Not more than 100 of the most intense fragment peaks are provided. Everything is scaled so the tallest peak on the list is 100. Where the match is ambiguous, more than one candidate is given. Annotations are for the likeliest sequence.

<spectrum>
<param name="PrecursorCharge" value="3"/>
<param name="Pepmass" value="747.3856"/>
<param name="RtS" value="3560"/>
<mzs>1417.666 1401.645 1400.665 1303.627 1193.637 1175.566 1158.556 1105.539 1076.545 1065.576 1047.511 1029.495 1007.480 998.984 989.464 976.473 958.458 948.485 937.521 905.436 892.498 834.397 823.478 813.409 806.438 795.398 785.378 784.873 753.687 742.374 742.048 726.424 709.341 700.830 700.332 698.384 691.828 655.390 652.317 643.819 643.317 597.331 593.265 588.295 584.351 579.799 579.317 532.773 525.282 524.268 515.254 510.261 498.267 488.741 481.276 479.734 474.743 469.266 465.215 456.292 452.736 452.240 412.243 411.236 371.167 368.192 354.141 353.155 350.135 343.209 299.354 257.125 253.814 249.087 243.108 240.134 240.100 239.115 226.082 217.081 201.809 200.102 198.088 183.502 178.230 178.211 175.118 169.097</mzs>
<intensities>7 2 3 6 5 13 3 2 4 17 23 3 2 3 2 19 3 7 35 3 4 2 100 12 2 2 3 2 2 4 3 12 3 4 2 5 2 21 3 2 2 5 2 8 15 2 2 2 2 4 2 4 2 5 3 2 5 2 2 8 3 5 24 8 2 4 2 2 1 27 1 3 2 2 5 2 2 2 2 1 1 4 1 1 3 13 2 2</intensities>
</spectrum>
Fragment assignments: 823.48 y8; 937.52 y9; 343.21 y3; 412.24 y8^2+; 1047.51 b9; 655.39 y6; 976.47 b8; 1065.58 y10; 584.35 y5; 1175.57 b10; 726.42 y7; 813.41 b7; 456.29 y4; 411.24 b3; 588.30 b10^2+; 1417.67 b12; 1303.63 b11; 698.38 b6; 488.74 b8^2+; 1193.64 y11; 597.33 b5; 243.11 internal QN; 200.10 internal AQ; 700.83 b12-17^2+; 1076.55 y19-17^2+; 742.37 internal PK[GG]SVTD; 368.19 internal PAAQ; 709.34 b12^2+; 958.46 b8-18; 257.13 internal QQ; 652.32 b11^2+; 785.38 b14-17^2+ isotope; 481.28 internal PAAQI; 1029.50 b9-18; 515.25 b9-18^2+; 643.82 b11-18^2+ isotope; 169.10 b2; 795.40 b7-18; 479.73 b8-18^2+; 784.87 b14-17^2+; 371.17 internal QQN; 643.32 b11-18^2+; 700.33 b12-18^2+; 175.12 y1; 469.27 y9^2+; 498.27 b4; 240.13 internal PAA; 350.14 internal DYA; 217.08 internal TD
Match: APK[GG]SVTDYAQQNPAAQIPAR (confidence 0.95)
Modifications: a diglycine remnant of ubiquitin on K3
Formula: C96H154N30O32
Calculated mass: 2239.1345 Da
Species: Homo sapiens
Residues whose order the peaks leave open: A1-P2, P18-A19

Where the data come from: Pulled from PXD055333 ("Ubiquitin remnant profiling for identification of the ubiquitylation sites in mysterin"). Species sampled: Homo sapiens. Experimental condition: strain: HEK293T; material: cells; extract: K-ε-GG ubiquitin remnant peptide enrichment. Digestion: trypsin. Measured on Orbitrap Fusion Lumos (HCD).